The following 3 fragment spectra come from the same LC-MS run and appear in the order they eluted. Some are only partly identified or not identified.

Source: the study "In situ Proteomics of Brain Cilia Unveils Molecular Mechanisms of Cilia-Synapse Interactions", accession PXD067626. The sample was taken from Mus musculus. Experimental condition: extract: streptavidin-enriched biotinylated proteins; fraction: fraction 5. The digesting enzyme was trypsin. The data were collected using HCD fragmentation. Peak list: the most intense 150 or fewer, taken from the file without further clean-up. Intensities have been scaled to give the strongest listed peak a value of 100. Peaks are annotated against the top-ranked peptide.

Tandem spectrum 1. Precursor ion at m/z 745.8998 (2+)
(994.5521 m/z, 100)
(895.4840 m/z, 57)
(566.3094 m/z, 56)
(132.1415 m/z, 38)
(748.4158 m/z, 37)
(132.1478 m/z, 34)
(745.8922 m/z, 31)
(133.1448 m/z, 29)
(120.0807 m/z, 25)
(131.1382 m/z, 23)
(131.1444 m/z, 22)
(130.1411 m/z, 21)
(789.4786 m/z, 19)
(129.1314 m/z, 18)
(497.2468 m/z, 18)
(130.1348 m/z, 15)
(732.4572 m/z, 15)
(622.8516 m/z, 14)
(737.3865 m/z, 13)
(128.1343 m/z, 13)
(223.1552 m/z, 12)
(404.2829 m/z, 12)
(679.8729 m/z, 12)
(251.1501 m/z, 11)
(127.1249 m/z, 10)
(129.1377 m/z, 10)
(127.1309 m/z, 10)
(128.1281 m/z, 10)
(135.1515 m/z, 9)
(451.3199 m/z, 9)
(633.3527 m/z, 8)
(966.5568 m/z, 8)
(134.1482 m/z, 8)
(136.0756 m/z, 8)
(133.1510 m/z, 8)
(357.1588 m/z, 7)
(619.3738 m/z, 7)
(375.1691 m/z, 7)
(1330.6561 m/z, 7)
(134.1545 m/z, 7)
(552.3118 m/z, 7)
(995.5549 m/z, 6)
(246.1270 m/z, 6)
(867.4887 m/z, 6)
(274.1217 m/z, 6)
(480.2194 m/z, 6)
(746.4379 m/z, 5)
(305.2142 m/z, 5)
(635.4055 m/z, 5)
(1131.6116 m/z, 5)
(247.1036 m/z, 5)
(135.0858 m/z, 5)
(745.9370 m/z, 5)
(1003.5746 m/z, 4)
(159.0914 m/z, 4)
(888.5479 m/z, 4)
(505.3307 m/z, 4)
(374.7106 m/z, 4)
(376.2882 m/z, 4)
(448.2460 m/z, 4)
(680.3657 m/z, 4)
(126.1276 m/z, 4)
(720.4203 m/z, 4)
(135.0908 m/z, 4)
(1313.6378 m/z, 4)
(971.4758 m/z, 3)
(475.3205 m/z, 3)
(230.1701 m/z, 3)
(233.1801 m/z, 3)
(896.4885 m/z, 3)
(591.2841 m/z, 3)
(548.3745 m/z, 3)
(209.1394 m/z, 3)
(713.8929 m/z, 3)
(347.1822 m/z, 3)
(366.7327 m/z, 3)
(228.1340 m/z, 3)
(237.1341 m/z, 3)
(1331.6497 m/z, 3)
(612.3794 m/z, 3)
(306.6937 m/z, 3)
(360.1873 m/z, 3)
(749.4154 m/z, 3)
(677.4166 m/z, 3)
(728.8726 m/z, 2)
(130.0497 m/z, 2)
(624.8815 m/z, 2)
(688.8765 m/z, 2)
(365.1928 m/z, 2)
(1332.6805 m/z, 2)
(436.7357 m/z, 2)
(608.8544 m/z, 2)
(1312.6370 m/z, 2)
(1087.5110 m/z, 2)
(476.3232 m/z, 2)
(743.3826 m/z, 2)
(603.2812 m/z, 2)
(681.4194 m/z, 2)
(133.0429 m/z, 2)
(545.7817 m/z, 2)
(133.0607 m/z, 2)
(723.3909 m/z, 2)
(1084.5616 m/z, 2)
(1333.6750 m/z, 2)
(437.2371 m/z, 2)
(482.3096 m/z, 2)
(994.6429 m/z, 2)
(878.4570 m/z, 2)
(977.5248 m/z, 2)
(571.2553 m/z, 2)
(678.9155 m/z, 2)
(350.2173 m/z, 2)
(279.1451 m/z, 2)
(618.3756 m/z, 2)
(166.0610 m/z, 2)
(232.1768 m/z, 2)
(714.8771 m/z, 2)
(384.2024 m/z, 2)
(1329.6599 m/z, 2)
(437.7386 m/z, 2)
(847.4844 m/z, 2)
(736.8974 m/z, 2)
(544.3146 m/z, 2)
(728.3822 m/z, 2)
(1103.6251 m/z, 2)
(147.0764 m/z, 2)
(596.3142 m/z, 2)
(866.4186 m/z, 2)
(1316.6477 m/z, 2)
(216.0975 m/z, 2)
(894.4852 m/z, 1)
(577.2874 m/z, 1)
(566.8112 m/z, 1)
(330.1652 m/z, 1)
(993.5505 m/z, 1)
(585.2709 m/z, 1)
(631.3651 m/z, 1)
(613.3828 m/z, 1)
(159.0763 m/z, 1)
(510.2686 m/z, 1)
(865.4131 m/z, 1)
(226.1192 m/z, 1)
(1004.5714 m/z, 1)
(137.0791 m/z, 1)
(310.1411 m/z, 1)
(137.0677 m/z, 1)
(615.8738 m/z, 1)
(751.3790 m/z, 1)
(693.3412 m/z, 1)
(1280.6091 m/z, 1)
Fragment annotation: y2 247.10; y3 360.19; y4 497.25; y5 596.31; y6 743.38; y9 1087.51; b1 404.28; b2 505.33; b3 619.37; b4 748.42; b5 895.48; b6 994.55; b7 1131.61; b7++ 566.31; b8++ 622.85; b9++ 679.87; y4-NH3 480.22; b5-NH3 878.46; b6-NH3 977.52; a1 376.29; a4 720.42; a5 867.49; a6 966.56; prec-H2O++ 736.90; prec-NH3++ 737.39; int. VH-CO 209.14; int. TN 216.10; int. HI-CO 223.16; int. IN 228.13; int. VH 237.13; int. HI 251.15; int. VHI 350.22; int. HIN 365.19; int. FVH 384.20; immonium F 120.08; intact tag 305.21; tag reporter 126.13; tag reporter 127.12; tag reporter 127.13; tag reporter 128.13; tag reporter 128.13; tag reporter 129.13; tag reporter 129.14; tag reporter 130.13; tag reporter 130.14; tag reporter 131.14; tag reporter 131.14; tag reporter 132.14; tag reporter 132.15; tag reporter 133.14; tag reporter 133.15; tag reporter 134.15; tag reporter 134.15; tag reporter 135.15; b7++ M+1 566.81; b4 M+1 749.42; b5 M+1 896.49; b6 M+1 995.55
Rank 1: (+304.21)-VTNEFVHINN, firm
Formula: C60[13C]7H104N16[15N]2O20 | Precursor error: +0.0 ppm | Intensity explained: 70% | Source protein: Serine/threonine-protein phosphatase 6 catalytic subunit (Ppp6c, Q9CQR6) | Specificity: one end was not made by the enzyme

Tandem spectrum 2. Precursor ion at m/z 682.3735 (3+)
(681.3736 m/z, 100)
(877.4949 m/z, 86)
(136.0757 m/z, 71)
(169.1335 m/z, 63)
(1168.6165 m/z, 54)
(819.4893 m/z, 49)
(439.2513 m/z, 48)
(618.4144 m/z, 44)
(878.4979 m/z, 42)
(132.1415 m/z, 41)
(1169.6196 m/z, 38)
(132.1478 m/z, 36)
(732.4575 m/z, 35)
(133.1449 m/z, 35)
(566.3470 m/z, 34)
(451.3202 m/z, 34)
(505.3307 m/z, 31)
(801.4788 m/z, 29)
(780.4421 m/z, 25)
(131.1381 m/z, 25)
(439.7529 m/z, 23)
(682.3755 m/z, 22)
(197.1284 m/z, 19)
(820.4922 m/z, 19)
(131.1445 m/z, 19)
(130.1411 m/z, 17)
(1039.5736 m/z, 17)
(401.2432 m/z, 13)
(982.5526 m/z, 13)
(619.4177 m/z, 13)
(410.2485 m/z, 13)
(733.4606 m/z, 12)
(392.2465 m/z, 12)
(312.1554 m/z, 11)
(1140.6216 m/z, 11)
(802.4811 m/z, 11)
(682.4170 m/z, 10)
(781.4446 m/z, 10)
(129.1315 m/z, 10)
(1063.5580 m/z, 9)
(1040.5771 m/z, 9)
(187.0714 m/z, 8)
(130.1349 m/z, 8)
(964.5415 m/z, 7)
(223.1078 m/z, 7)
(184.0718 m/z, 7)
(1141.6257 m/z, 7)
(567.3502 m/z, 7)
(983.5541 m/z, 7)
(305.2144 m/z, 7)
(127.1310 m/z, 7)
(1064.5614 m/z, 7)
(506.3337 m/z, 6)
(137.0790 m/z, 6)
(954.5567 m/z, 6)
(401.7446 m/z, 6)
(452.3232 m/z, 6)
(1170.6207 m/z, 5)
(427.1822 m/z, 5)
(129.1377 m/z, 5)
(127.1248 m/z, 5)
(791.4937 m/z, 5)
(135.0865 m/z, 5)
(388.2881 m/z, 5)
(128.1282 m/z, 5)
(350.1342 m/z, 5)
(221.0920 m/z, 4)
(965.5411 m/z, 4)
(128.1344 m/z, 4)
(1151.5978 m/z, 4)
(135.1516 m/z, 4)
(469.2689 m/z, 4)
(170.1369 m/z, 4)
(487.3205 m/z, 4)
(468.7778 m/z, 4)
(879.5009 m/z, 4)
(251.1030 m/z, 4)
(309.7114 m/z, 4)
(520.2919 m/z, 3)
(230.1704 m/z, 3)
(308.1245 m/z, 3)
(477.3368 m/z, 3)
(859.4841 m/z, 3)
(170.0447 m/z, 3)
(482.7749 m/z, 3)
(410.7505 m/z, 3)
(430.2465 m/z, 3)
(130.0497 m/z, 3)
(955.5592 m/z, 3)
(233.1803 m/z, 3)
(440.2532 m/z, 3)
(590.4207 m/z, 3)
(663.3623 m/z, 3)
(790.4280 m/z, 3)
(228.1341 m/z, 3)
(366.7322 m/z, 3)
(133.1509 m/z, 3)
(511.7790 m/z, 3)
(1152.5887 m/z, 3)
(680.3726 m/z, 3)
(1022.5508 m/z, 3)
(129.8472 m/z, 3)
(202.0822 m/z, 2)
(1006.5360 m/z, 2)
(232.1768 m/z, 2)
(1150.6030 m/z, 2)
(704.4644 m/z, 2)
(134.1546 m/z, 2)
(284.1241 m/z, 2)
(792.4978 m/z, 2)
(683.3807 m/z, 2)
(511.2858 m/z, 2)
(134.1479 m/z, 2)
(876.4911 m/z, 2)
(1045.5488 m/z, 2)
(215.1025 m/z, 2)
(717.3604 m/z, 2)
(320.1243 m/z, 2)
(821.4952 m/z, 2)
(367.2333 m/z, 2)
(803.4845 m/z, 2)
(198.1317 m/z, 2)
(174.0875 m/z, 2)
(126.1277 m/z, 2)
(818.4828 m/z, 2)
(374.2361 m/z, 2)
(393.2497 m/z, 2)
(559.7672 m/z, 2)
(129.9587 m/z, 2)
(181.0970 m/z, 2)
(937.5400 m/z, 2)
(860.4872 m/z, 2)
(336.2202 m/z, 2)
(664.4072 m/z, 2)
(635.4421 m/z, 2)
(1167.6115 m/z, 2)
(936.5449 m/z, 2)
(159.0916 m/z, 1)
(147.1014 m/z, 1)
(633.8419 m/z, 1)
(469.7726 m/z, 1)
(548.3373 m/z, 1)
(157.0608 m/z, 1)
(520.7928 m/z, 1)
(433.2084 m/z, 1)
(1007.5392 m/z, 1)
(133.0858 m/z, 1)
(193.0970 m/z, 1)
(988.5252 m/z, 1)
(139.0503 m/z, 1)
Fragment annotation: y1 451.32; y2 566.35; y4 780.44; y5 877.49; y5++ 439.25; y6 1006.54; y7 1063.56; b1 392.25; b2 505.33; b3 618.41; b4 732.46; b5 819.49; b6 982.55; b7 1039.57; b8 1168.62; y2-H2O 548.34; y3-H2O 663.36; y5-H2O 859.48; y5-H2O++ 430.25; y6-H2O 988.53; y7-H2O 1045.55; b2-H2O 487.32; b5-H2O 801.48; b6-H2O 964.54; b7-NH3 1022.55; b8-H2O 1150.60; b8-NH3 1151.60; a2 477.34; a3 590.42; a4 704.46; a5 791.49; a6 954.56; a8 1140.62; prec+++ 682.38; int. PV-CO 169.13; int. NS-CO 174.09; int. NS-H2O 184.07; int. GE 187.07; int. YG-CO 193.10; int. PV 197.13; int. NS 202.08; int. VD 215.10; int. YG 221.09; int. SY-CO 223.11; int. LN 228.13; int. SY 251.10; int. GEP 284.12; int. SYG 308.12; int. PVD 312.16; int. YGE 350.13; int. PVDD 427.18; immonium Y 136.08; intact tag 305.21; tag reporter 126.13; tag reporter 127.12; tag reporter 127.13; tag reporter 128.13; tag reporter 128.13; tag reporter 129.13; tag reporter 129.14; tag reporter 130.13; tag reporter 130.14; tag reporter 131.14; tag reporter 131.14; tag reporter 132.14; tag reporter 132.15; tag reporter 133.14; tag reporter 133.15; tag reporter 134.15; tag reporter 134.15; tag reporter 135.15; immonium Y M+1 137.08; int. PV-CO M+1 170.14; int. PV M+1 198.13; b1 M+1 393.25; y5++ M+1 439.75; y5++ M+2 440.25; y1 M+1 452.32; b2 M+1 506.33; y2 M+1 567.35; b3 M+1 619.42; b4 M+1 733.46; y4 M+1 781.44; a5 M+1 792.50; b5-H2O M+1 802.48; b5-H2O M+2 803.48; b5 M+1 820.49; b5 M+2 821.50; y5-H2O M+1 860.49; y5 M+1 878.50; y5 M+2 879.50; a6 M+1 955.56; b6-H2O M+1 965.54; b6 M+1 983.55; y6 M+1 1007.54; b7 M+1 1040.58; y7 M+1 1064.56; a8 M+1 1141.63; b8 M+1 1169.62; b8 M+2 1170.62
Rank 1: (+304.21)-SLLNSYGEPVDDK(+304.21), firm
Formula: C78[13C]14H147N17[15N]4O30 | Precursor error: +0.6 ppm | Intensity explained: 84% | Source protein: Dynamin-1-like protein (Dnm1l, Q8K1M6) | Specificity: one end was not made by the enzyme

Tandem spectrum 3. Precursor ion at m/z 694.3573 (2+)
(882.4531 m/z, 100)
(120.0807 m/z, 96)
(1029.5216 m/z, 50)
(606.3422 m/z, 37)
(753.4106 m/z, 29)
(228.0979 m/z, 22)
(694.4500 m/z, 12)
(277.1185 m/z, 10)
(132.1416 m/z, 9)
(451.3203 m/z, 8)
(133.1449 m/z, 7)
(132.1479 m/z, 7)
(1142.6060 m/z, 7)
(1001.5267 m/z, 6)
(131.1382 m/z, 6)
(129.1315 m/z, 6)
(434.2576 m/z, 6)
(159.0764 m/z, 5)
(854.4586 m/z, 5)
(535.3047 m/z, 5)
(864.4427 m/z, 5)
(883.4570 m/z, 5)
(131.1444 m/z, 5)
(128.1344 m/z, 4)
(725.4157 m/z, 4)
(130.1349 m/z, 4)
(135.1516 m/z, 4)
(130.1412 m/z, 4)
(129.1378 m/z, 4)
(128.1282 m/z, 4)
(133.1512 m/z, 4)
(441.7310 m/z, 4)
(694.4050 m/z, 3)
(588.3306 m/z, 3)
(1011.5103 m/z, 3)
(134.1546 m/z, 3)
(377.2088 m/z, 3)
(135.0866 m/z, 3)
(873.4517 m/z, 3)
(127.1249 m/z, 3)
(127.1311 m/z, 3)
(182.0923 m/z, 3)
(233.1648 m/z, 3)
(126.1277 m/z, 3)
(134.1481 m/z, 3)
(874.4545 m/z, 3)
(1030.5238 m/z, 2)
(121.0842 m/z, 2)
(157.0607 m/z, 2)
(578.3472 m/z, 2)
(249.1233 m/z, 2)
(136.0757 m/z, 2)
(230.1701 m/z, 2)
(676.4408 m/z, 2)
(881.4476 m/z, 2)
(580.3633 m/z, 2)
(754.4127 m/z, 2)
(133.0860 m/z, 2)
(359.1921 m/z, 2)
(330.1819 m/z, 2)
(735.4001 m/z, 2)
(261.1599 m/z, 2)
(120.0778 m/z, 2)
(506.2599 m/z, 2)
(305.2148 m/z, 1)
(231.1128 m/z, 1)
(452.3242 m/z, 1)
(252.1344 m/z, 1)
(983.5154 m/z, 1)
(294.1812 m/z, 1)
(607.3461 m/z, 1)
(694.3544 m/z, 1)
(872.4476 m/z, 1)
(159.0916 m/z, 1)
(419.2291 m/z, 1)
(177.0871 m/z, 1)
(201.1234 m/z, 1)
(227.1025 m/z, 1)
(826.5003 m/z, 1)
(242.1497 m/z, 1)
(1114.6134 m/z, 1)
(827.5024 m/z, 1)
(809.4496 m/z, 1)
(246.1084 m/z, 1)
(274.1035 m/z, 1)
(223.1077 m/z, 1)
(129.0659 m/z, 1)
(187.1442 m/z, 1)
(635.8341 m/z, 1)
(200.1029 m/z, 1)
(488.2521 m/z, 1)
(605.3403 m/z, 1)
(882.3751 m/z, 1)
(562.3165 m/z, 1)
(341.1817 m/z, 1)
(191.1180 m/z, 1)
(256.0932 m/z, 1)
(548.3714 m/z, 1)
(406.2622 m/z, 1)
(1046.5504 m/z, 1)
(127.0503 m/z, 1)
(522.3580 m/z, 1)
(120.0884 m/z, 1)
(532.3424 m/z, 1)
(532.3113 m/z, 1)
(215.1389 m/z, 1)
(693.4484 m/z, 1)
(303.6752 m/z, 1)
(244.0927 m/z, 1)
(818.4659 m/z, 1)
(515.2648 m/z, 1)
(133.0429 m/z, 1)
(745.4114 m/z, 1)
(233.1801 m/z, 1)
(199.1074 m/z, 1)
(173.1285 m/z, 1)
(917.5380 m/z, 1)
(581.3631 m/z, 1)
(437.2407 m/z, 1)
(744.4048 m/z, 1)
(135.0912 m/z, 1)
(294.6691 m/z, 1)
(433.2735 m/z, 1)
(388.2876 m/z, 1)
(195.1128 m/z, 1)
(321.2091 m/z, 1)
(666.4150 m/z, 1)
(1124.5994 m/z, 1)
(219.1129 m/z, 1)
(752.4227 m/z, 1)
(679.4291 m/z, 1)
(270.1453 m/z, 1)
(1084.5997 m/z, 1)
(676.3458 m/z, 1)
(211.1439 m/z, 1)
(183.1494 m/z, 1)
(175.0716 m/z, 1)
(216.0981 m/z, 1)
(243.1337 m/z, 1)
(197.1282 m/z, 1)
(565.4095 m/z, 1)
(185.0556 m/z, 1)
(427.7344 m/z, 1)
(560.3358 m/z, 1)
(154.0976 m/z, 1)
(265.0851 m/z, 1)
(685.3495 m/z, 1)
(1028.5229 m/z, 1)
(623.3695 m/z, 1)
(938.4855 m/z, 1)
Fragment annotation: y2 177.09; y3 246.11; y4 359.19; y5 506.26; b1 434.26; b2 535.30; b3 606.34; b4 753.41; b5 882.45; b6 1029.52; b7 1142.61; y2-H2O 159.08; y3-H2O 228.10; y4-H2O 341.18; y5-H2O 488.25; b3-H2O 588.33; b4-H2O 735.40; b5-H2O 864.44; b6-H2O 1011.51; b7-H2O 1124.60; a1 406.26; a3 578.35; a4 725.42; a5 854.46; a6 1001.53; a7 1114.61; prec-H2O++ 685.35; prec++ 694.35; int. S(-18.01)S-CO 129.07; int. S(-18.01)S 157.06; int. AF-CO 191.12; int. AF 219.11; int. FL-CO 233.16; int. FE-CO 249.12; int. LS(-18.01)S-H2O 252.13; int. FL 261.16; int. LS(-18.01)S 270.15; int. FE 277.12; int. FLS(-18.01) 330.18; immonium F 120.08; intact tag 305.21; tag reporter 126.13; tag reporter 127.12; tag reporter 127.13; tag reporter 128.13; tag reporter 128.13; tag reporter 129.13; tag reporter 129.14; tag reporter 130.13; tag reporter 130.14; tag reporter 131.14; tag reporter 131.14; tag reporter 132.14; tag reporter 132.15; tag reporter 133.14; tag reporter 133.15; tag reporter 134.15; tag reporter 134.15; tag reporter 135.15; immonium F M+1 121.08; b3 M+1 607.35; b4 M+1 754.41; b5 M+1 883.46; b6 M+1 1030.52
Rank 1: (+304.21)-ETAFEFLS(-18.01)SA, tentative; or (+304.21)-ETAFEFLSS(-18.01)A, speculative
Same sequence; the site is what is uncertain.
Source protein: Malate dehydrogenase, cytoplasmic (Mdh1, P14152)